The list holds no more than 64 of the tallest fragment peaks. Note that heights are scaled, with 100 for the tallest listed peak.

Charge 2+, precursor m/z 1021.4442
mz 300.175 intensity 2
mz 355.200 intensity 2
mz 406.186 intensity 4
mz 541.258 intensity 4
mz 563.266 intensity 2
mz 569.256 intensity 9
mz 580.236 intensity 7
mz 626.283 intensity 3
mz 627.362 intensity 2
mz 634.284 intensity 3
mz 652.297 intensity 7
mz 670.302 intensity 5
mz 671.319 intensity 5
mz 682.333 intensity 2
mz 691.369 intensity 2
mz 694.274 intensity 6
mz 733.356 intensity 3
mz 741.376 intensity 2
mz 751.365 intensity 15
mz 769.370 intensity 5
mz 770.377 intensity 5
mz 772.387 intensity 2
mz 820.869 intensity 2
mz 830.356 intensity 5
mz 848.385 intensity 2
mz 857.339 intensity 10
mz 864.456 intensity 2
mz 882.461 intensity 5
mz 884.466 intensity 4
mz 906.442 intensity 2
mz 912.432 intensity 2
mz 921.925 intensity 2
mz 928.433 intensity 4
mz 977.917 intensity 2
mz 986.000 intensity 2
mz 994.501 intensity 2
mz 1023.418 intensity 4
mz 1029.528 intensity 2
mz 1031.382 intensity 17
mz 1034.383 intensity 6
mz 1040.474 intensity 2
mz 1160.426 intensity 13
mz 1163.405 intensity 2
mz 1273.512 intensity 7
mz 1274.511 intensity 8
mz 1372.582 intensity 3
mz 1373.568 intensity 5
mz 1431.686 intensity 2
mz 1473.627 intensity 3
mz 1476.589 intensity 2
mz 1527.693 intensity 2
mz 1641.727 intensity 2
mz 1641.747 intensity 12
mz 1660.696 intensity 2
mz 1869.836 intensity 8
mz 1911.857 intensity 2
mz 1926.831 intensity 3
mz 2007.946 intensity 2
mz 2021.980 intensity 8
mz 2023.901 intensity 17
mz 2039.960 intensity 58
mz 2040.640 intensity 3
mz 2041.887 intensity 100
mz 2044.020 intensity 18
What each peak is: 406.186 y3 +GC[Propionamide]R; 580.236 y4 +C[Propionamide]; 694.274 y5 +N; 857.339 y6 +Y; 1031.382 y7 +C[Propionamide]; 1160.426 y8 +E; 1273.512 y9 +L; 1372.582 y10 +V; 1473.627 y11 +T; 830.356 y13++ +GE; 1869.836 y15 +PL; 1926.831 y16 +G; 569.256 b6; 670.302 b7 +T; 769.370 b8 +V; 882.461 b9 +L; 652.297 b7-H2O; 751.365 b8-H2O; 864.456 b9-H2O; 541.258 a6; 741.376 a8; 2041.887 parent; 1274.511 y9 13C
Proposed sequence: DGPLGETVLEC[Propionamide]YNC[Propionamide]GC[Propionamide]R (very high, 99%)
PTMs: propionamide on C11, propionamide on C14 and propionamide on C16
Elemental formula: C83H132N24O30S3
Error: +1.7 ppm
Bond coverage: 12 of 16
Taxon: Homo sapiens

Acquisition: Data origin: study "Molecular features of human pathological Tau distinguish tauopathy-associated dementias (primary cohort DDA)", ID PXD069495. Taxonomy: Homo sapiens. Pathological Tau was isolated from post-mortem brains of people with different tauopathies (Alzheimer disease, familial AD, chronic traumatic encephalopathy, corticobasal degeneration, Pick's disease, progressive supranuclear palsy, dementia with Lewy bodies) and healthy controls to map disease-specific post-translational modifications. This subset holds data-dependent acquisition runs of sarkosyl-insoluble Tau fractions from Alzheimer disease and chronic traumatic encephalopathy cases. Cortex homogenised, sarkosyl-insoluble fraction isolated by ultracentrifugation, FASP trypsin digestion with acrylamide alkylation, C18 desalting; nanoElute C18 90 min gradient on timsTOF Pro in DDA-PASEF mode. Recorded for this sample: material: cerebral cortex; clinical group: chronic traumatic encephalopathy; extract: sarkosyl-insoluble fraction. Cleavage enzyme: trypsin. The peptides were measured on timsTOF Pro.